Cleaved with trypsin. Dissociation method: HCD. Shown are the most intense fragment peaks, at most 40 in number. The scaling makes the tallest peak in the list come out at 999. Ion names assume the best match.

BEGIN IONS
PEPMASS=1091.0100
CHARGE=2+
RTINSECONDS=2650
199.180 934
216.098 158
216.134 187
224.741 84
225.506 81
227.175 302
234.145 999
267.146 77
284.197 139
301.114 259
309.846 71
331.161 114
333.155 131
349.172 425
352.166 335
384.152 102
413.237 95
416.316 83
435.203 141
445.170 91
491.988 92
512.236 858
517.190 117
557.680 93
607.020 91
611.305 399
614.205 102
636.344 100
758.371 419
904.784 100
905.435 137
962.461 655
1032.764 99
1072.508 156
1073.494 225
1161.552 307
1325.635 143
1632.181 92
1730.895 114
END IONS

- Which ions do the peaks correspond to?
  199.180 a2, 216.098 internal NT, 216.134 y2-H2O, 227.175 b2, 234.145 y2, 284.197 b3, 301.114 internal GEN, 331.161 y3-H2O, 333.155 internal QGF, 349.172 y3, 352.166 internal GFF, 413.237 b4, 445.170 internal NTDN, 512.236 y4, 611.305 y5, 758.371 y6, 905.435 y7, 962.461 y8, 1072.508 y9-H2O, 1073.494 b10-H2O, 1161.552 y10

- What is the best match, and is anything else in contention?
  {"IIGENTDNYAQGFFVYDSK": "99%"}

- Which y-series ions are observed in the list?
  y2, y3, y4, y5, y6, y7, y8 and y10.

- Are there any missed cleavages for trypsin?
  The peptide contains none.

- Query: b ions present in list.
  b2, b3 and b4.

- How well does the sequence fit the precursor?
  The calculated m/z comes out at 1091.0104, for an error of -0.4 ppm.